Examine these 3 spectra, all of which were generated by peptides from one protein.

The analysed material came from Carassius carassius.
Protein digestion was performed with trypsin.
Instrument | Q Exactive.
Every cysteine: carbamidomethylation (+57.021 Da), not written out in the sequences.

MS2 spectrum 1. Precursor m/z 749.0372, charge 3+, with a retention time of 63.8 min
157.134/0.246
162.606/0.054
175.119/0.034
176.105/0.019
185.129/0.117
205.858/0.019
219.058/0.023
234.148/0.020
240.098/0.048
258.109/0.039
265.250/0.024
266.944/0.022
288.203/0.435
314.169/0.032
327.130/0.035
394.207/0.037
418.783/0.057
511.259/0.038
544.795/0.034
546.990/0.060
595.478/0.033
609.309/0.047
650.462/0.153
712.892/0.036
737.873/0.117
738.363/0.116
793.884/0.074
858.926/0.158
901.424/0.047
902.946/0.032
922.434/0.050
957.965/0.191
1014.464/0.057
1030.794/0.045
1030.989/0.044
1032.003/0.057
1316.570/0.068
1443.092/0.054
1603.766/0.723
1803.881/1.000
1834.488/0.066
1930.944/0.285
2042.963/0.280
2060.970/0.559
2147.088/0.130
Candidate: AIEQSIEQEEGLNRSSADLR
ID confidence: secure
Other candidates: none in contention
Labelled peaks: a2 157.134; y1 175.119; b2 185.129; internal EQ-H2O 240.098; internal EQ 258.109; y2 288.203; b3 314.169; y7-NH3 2+ 394.207; b5-H2O 511.259; y10 2+ 544.795; y11 2+ 609.309; y13 2+ 737.873; y14-NH3 2+ 793.884; y15 2+ 858.926; y17-NH3 2+ 957.965; y18 2+ 1030.989; y14 1603.766; y16 1803.881; y18-H2O 2042.963; y18 2060.970

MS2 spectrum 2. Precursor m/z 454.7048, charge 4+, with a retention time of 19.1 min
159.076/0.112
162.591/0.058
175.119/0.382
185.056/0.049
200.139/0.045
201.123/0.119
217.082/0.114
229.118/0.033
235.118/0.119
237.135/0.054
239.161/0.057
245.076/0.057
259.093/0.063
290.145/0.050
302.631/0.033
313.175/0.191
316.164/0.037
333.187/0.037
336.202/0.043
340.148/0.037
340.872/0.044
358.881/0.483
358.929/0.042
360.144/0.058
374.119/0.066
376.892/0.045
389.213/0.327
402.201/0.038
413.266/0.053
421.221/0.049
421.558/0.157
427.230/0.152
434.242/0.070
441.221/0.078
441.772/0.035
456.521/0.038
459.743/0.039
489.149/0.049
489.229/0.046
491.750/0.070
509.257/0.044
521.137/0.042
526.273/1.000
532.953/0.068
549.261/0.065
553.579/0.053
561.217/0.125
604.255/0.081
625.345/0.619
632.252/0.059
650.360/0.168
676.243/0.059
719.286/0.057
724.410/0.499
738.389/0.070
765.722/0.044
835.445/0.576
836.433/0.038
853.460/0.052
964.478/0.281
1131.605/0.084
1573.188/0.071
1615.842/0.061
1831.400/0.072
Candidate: SAKDSDDDEEVVHVDR
ID confidence: secure
Other candidates: none in contention
Labelled peaks: b2 159.076; y1 175.119; internal AK 200.139; internal EV-CO 201.123; internal DE-CO 217.082; internal EV 229.118; internal VH 237.135; internal DE 245.076; internal EE 259.093; y2 290.145; b6 2+ 302.631; y5 2+ 313.175; internal VVH 336.202; b7 2+ 360.144; internal DEE 374.119; y3 389.213; b4 402.201; y7 2+ 427.230; internal DDEE 489.149; b5 489.229; y8 2+ 491.750; y4 526.273; y9 2+ 549.261; b6 604.255; y5 625.345; b7 719.286; y6 724.410; y7-H2O 835.445; y7-NH3 836.433; y7 853.460; y8-H2O 964.478

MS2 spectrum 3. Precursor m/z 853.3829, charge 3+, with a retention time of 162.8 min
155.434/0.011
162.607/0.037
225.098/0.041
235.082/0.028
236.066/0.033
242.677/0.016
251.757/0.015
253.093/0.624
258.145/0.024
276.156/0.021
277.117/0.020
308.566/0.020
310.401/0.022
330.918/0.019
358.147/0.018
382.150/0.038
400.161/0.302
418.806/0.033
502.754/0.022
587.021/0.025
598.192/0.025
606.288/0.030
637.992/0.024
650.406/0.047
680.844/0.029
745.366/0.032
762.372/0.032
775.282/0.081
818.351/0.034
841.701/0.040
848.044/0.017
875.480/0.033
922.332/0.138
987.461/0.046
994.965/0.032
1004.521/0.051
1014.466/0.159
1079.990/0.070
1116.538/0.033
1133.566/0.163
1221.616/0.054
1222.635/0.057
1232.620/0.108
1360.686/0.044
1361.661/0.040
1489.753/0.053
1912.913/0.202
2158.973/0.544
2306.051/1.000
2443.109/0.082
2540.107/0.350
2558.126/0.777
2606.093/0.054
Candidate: DHFMDEFFEQVEEIRGCIEK
ID confidence: secure
Other candidates: none in contention
Labelled peaks: a2 225.098; b2-H2O 235.082; b2 253.093; y2-H2O 258.145; y2 276.156; internal EF 277.117; b3-H2O 382.150; b3 400.161; y8 2+ 502.754; y5 606.288; y11 2+ 680.844; y12 2+ 745.366; b6 775.282; y7 875.480; b7 922.332; y8 1004.521; y16 2+ 1014.466; y17 2+ 1079.990; y9-NH3 1116.538; y9 1133.566; y10 1232.620; y11 1360.686; y12 1489.753; y15 1912.913; y17 2158.973; y18 2306.051; y19 2443.109; precursor 2558.126

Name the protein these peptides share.
Syntaxin-1B (LOC113119657, A0A6P6RH79, Carassius auratus).

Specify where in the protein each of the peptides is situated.
SAKDSDDDEEVVHVDR (10-25), DHFMDEFFEQVEEIRGCIEK (26-45), AIEQSIEQEEGLNRSSADLR (94-113).

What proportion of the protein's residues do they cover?
A total of 56 of 288 residues (19%).